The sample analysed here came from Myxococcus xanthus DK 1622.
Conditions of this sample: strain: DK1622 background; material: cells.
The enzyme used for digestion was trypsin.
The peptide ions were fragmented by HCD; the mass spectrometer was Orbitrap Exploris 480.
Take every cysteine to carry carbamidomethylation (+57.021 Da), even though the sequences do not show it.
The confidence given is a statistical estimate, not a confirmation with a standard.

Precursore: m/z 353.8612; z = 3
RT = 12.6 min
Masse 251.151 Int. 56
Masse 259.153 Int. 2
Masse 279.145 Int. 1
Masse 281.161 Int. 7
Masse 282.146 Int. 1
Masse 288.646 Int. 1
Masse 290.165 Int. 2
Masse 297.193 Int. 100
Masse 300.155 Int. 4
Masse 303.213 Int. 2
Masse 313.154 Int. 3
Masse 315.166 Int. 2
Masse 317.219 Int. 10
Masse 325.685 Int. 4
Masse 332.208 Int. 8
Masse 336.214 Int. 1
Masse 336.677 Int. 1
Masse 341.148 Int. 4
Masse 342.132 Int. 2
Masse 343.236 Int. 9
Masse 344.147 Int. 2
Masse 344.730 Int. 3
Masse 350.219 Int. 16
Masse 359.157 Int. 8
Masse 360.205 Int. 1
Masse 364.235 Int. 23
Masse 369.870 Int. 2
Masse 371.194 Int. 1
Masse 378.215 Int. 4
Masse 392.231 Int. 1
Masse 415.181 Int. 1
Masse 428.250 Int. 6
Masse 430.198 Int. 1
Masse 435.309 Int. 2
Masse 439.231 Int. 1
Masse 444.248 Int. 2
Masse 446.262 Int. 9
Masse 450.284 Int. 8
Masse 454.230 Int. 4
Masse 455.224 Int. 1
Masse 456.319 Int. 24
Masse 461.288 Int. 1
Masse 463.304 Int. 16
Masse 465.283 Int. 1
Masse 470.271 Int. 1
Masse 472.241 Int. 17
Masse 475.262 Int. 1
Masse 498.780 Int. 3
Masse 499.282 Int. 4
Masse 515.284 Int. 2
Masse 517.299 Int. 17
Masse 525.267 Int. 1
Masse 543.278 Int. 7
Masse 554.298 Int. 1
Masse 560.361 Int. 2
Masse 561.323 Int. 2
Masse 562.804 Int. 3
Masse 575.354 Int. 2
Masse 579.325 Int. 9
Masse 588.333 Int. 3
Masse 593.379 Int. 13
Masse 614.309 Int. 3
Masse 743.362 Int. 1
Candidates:
* KDDLAAEVAK	0.99
Modified residues: none | Formula: C45H78N12O17 | Share of listed intensity explained: 23% | From protein: Elongation factor Ts (tsf, Q1D1I0) | Position in protein: 203-212 | Protein's organism: Myxococcus xanthus | Precursor neutral mass: 1058.562 Da | Residues the ladder does not order: K1-D3, V8-K10
Identified fragments:
Masse 251.151 Int. 56 = ?
Masse 259.153 Int. 2 = y5(2+)
Masse 279.145 Int. 1 = ?
Masse 281.161 Int. 7 = ?
Masse 282.146 Int. 1 = ?
Masse 288.646 Int. 1 = ?
Masse 290.165 Int. 2 = ?
Masse 297.193 Int. 100 = ?
Masse 300.155 Int. 4 = int DLA
Masse 303.213 Int. 2 = ?
Masse 313.154 Int. 3 = ?
Masse 315.166 Int. 2 = ?
Masse 317.219 Int. 10 = y3
Masse 325.685 Int. 4 = ?
Masse 332.208 Int. 8 = ?
Masse 336.214 Int. 1 = ?
Masse 336.677 Int. 1 = ?
Masse 341.148 Int. 4 = b3-H2O
Masse 342.132 Int. 2 = b3-NH3
Masse 343.236 Int. 9 = ?
Masse 344.147 Int. 2 = int DDL
Masse 344.730 Int. 3 = ?
Masse 350.219 Int. 16 = ?
Masse 359.157 Int. 8 = b3
Masse 360.205 Int. 1 = ?
Masse 364.235 Int. 23 = ?
Masse 369.870 Int. 2 = ?
Masse 371.194 Int. 1 = int DLAA
Masse 378.215 Int. 4 = ?
Masse 392.231 Int. 1 = ?
Masse 415.181 Int. 1 = int DDLA
Masse 428.250 Int. 6 = y4-H2O
Masse 430.198 Int. 1 = ?
Masse 435.309 Int. 2 = ?
Masse 439.231 Int. 1 = ?
Masse 444.248 Int. 2 = a4
Masse 446.262 Int. 9 = y4
Masse 450.284 Int. 8 = ?
Masse 454.230 Int. 4 = b4-H2O
Masse 455.224 Int. 1 = ?
Masse 456.319 Int. 24 = ?
Masse 461.288 Int. 1 = ?
Masse 463.304 Int. 16 = ?
Masse 465.283 Int. 1 = ?
Masse 470.271 Int. 1 = ?
Masse 472.241 Int. 17 = b4
Masse 475.262 Int. 1 = ?
Masse 498.780 Int. 3 = ?
Masse 499.282 Int. 4 = ?
Masse 515.284 Int. 2 = a5
Masse 517.299 Int. 17 = y5
Masse 525.267 Int. 1 = b5-H2O
Masse 543.278 Int. 7 = b5
Masse 554.298 Int. 1 = ?
Masse 560.361 Int. 2 = ?
Masse 561.323 Int. 2 = ?
Masse 562.804 Int. 3 = ?
Masse 575.354 Int. 2 = ?
Masse 579.325 Int. 9 = ?
Masse 588.333 Int. 3 = y6
Masse 593.379 Int. 13 = ?
Masse 614.309 Int. 3 = b6
Masse 743.362 Int. 1 = b7